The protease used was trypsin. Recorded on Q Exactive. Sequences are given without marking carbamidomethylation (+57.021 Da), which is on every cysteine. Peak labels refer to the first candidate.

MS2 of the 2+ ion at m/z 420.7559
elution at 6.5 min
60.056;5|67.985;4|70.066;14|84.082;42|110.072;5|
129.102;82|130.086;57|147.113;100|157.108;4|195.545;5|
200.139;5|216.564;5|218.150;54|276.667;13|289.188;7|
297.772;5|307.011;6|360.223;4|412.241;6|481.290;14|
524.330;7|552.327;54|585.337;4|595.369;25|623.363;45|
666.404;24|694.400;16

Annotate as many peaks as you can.
y1 147.113 | y2 218.150 | y3 289.188 | y4 360.223 | y7 585.337 | b5 481.290 | b6 552.327 | b6++ 276.667 | b7 623.363 | b8 694.400 | y1-H2O 129.102 | y1-NH3 130.086 | y2-H2O 200.139 | a6 524.330 | a7 595.369 | a8 666.404 | prec-NH3++ 412.241 | immonium P 70.066 | immonium K-NH3 84.082

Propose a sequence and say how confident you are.
RVGPAAAAK
How sure: high
Lower-ranked matches: none